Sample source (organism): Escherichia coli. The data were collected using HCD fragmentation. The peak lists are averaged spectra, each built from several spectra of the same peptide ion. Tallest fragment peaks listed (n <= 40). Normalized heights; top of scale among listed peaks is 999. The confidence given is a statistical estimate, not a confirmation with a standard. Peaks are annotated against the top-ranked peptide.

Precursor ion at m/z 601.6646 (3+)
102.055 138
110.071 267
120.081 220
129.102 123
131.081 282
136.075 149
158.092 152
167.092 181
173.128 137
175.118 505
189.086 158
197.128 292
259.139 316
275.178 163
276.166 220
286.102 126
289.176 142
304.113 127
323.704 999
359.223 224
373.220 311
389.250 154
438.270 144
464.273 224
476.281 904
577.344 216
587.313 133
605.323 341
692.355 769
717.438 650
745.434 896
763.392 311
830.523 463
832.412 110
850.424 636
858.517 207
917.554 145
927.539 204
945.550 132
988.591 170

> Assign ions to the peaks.
175.12 = y_1, 276.17 = y_2, 389.25 = y_3, 476.28 = y_4, 605.32 = y_5, 692.36 = y_6, 763.39 = y_7, 850.42 = y_8, 158.09 = y_1-NH3, 259.14 = y_2-NH3, 587.31 = y_5-H2O, 832.41 = y_8-H2O, 438.27 = b_4-CH4SO, 286.10 = internal SES-H2O, 304.11 = internal SES, 102.06 = Imm-E

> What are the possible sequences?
{"QLLM[Oxidation]R[Methyl]PAISASESITR": "almost certain, 99%"}

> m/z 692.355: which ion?
The peak at m/z 692.355 is assigned to y_6, which represents the last 6 residues (SESITR), charge 1+.

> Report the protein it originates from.
Histidinol dehydrogenase (hisD, P06988), residues 19 to 34.

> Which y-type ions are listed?
y1, y2, y3, y4, y5, y6, y7 and y8.